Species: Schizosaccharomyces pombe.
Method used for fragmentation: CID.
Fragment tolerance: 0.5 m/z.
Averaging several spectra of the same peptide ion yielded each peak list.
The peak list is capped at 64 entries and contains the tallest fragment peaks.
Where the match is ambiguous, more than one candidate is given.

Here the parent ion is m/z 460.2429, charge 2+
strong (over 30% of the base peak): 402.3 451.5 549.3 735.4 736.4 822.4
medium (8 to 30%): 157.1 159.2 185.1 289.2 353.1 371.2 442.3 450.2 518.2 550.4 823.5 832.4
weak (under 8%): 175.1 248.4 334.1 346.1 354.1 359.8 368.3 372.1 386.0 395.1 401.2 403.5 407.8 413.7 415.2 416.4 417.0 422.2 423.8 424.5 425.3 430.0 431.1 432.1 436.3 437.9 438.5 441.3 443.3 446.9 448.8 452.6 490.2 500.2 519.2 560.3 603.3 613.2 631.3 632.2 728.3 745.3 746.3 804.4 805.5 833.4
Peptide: PSWFLNR - 99%
Modifications: none
Elemental formula: C44H62N12O10
Explained intensity: 72%
Explained peaks: a2 or y1-H2O at 157.1; immonium W at 159.2; y1 at 175.1; b2 at 185.1; y2 at 289.2; b3-H2O at 353.1; b3-H2O 13C at 354.1; b3 at 371.2; b3 13C at 372.1; y3 at 402.3; prec-H2O++ at 451.5; b4-H2O at 500.2; b4 at 518.2; b4 13C at 519.2; y4 at 549.3; y4 13C at 550.4; a5 at 603.3; b5 at 631.3; b5 13C at 632.2; b6-NH3 at 728.3; y5 at 735.4; y5 13C at 736.4; b6 at 745.3; y6-H2O at 804.4; y6 at 822.4; y6 13C at 823.5